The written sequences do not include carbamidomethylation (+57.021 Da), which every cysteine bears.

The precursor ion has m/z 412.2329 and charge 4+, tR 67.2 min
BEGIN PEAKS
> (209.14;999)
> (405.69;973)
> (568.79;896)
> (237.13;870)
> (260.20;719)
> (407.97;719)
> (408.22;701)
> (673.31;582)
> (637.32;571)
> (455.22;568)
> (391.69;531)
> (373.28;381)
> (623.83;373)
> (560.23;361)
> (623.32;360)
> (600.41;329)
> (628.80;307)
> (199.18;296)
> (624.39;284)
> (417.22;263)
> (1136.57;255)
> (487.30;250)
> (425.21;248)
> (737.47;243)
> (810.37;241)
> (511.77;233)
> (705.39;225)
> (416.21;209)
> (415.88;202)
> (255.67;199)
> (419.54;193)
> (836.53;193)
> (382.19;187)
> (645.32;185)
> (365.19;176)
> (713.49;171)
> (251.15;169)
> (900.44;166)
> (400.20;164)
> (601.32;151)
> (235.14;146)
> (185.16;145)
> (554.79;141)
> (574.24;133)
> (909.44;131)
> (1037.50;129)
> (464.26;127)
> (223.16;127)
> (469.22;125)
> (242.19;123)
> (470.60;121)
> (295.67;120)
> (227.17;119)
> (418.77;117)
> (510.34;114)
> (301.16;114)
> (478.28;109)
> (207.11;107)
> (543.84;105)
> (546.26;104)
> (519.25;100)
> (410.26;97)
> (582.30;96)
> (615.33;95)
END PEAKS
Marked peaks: 260.20 y2; 373.28 y3; 510.34 y4; 255.67 y4²⁺; 624.39 y5; 737.47 y6; 836.53 y7; 418.77 y7²⁺; 487.30 y8²⁺; 543.84 y9²⁺; 705.39 y11²⁺; 470.60 y11³⁺; 237.13 b2; 400.20 b3; 560.23 b4; 673.31 b5; 810.37 b6; 405.69 b6²⁺; 909.44 b7; 455.22 b7²⁺; 511.77 b8²⁺; 1136.57 b9; 568.79 b9²⁺; 637.32 b10²⁺; 425.21 b10³⁺; 242.19 y2-H2O; 410.26 y7-NH3²⁺; 382.19 b3-H2O; 628.80 b10-NH3²⁺; 209.14 a2; 645.32 a5; 407.97 precursor-NH3⁴⁺; 199.18 IL-CO internal; 223.16 LH-CO internal; 227.17 IL internal; 251.15 LH internal; 365.19 INH internal; 464.26 HVIN internal; 478.28 INHI internal; 574.24 YCLH internal; 408.22 precursor-NH3⁴⁺ 13C
Suggested sequence: HVYCLHVINHILK (very strong)
Mods: only the fixed ones
Elemental formula: C76H120N22O17S
Error: +6.2 ppm
Matched intensity: 76%
Cleavages seen: 10 of 12
Protein's organism: Homo sapiens
Measured neutral mass: 1644.902 Da
Residues the ladder does not order: H1-V2, L12-K13

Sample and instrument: The sample under study is from Homo sapiens. Sample conditions: strain: U87 glioma cell line; genotype: wild type (parental, without EGFRvIII); extract: phosphotyrosine immunoprecipitation. The enzyme used for digestion was trypsin. Method used for fragmentation: HCD.